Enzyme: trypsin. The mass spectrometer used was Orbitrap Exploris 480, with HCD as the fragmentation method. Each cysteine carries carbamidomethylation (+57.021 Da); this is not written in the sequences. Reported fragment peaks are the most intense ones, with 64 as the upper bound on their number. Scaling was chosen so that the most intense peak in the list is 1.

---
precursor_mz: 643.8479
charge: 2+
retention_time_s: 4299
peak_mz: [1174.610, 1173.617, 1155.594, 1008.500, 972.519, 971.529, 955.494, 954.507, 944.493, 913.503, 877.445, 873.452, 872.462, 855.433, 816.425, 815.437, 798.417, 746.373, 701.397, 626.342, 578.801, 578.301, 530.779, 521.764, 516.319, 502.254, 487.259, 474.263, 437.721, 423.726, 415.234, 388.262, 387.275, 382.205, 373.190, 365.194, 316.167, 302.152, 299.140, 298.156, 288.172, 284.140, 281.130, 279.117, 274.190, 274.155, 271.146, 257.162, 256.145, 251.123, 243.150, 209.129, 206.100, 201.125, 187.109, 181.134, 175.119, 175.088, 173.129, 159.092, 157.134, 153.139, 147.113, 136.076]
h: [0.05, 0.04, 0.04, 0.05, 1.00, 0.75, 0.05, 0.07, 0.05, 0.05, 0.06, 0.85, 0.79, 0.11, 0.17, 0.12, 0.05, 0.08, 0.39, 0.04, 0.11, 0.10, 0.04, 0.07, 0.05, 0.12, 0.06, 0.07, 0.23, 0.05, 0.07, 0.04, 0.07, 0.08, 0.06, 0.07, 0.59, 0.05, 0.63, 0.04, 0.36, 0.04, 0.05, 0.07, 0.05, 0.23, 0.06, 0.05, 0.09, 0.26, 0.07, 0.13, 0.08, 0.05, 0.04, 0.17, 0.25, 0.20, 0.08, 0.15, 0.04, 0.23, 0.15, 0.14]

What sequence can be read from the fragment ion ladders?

Neutral mass 1285.681 Da (precursor m/z 643.8479, 2+).

In the y series, reading runs from the C-terminus and begins at water plus a proton (19.018):
y1 175.119: +156.101 = R
y2 274.190: +99.071 = V
y3 387.275: +113.085 = L/I
y4 516.319: +129.044 = E
y6 701.397: +185.078 = possibly A + N, or G + Q
y7 815.437: +114.040 = N
y8 872.462: +57.025 = G
y9 971.529: +99.067 = V
y ion 1173.617: +202.088 = possibly A + M, or T + T
Final y -> MH+: 113.07 = L/I

The b ladder begins at 1.007 (a proton) and is read from the N-terminus:
b ion 316.167: +315.160 = a stretch of undetermined residues
b ion 415.234: +99.067 = V

Partial sequence: L<202.088>VGN<185.078>ELVR. L = Leu or Ile.

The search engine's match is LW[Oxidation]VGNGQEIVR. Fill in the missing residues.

W[Oxidation] weighs 202.074, for the gap of 202.088.
GQ weighs 185.080, for the gap of 185.078.
The whole peptide comes to 1285.678 Da, against 1285.681 measured.

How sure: probable
Assigned peaks: 159.092 = imm. W, 175.119 = y1, 257.162 = y2-17, 274.155 = internal-W[Oxidation]V-28, 274.190 = y2, 288.172 = a2, 298.156 = b2-18, 302.152 = internal-W[Oxidation]V, 316.167 = b2, 387.275 = y3, 415.234 = b3, 516.319 = y4, 578.301 = y10-18^2+, 578.801 = y10-17^2+, 701.397 = y6, 798.417 = y7-17, 815.437 = y7, 855.433 = y8-17, 872.462 = y8, 954.507 = y9-17, 971.529 = y9, 1155.594 = y10-18, 1173.617 = y10